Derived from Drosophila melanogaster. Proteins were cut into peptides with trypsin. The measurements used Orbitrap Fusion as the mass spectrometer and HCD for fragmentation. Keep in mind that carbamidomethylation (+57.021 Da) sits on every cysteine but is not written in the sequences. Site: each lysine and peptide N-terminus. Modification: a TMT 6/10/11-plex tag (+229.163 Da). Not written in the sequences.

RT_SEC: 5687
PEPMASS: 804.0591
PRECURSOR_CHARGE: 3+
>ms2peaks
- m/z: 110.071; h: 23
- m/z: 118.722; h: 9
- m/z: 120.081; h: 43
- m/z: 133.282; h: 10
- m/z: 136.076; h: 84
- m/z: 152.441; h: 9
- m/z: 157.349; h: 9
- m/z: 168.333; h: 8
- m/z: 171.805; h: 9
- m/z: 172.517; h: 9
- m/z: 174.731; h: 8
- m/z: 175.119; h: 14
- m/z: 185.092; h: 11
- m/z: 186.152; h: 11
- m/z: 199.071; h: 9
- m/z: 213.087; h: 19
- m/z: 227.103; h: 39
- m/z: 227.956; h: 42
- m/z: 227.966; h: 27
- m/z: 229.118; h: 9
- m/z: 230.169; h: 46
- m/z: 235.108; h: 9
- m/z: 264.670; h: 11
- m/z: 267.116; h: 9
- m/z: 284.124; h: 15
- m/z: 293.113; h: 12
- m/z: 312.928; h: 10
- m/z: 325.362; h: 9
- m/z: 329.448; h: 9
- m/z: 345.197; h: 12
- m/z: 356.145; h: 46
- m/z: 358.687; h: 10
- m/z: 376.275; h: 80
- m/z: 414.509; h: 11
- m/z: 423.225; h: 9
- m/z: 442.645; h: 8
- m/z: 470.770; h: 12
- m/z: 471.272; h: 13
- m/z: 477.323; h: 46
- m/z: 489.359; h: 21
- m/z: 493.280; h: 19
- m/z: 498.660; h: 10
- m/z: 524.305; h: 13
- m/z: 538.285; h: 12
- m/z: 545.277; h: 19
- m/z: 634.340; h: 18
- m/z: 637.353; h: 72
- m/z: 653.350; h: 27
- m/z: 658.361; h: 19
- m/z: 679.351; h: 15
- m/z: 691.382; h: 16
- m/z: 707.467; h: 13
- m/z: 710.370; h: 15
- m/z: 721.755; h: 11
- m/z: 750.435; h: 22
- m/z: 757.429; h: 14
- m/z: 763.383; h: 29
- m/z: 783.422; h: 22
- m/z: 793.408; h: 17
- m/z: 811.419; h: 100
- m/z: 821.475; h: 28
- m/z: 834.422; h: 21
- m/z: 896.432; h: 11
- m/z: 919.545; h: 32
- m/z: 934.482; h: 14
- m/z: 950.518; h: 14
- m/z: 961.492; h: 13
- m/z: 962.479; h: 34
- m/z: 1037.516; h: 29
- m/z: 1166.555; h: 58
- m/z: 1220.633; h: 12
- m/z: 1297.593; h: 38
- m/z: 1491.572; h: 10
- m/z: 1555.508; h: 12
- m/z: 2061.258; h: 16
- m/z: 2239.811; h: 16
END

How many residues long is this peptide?
16 residues long.

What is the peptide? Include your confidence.
FFEGTPEEMYEALCTK - 0.99

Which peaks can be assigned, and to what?
b(5) 811.419 | immonium Y 136.076 | y(1) 376.275 | y(3) 637.353 | b(8) 1166.555 | PEE internal 356.145 | cleaved tag 230.169 | y(2) 477.323 | immonium F 120.081 | PE internal 227.103 | b(9) 1297.593 | b(7) 1037.516 | y(5) 821.475 | b(3) 653.350 | a(5) 783.422 | y(4) 750.435 | b(5)-18 793.408 | b(4) 710.370 | y(6) 950.518 | b(2) 524.305 | YE internal 293.113

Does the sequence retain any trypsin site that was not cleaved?
None were missed.

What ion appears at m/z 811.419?
That's b(5) at m/z 811.419, in other words the first 5 residues (FFEGT), charge 1+.

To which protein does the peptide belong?
hydroxyacylglutathione hydrolase (CG4365-RC, H1UUD4), residues 246 to 261; it is shared, with other genes numbering 1.